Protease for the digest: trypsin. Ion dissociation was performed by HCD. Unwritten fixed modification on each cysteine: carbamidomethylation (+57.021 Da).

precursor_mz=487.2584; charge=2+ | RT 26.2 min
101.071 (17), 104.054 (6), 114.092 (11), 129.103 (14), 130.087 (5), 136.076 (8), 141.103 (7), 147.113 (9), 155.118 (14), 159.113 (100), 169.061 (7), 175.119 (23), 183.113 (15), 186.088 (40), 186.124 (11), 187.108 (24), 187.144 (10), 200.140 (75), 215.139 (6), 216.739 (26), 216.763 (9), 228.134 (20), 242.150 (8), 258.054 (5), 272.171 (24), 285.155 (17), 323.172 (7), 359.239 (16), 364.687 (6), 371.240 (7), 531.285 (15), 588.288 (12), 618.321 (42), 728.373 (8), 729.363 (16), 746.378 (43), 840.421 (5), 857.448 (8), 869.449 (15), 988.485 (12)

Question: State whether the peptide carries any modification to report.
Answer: No.

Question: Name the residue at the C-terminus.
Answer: Arginine (R)

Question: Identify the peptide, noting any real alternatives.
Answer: NLQSGDALR
Estimated confidence: 0.99

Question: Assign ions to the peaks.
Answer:
mz,ion
200.140,a2
746.378,y7
618.321,y6
175.119,y1
228.134,b2
101.071,Q immonium
359.239,y3
531.285,y5
728.373,y7-H2O
364.687,y7-H2O(2+)

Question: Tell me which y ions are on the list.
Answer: y1, y3, y5, y6 and y7.

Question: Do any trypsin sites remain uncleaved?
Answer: Zero missed sites.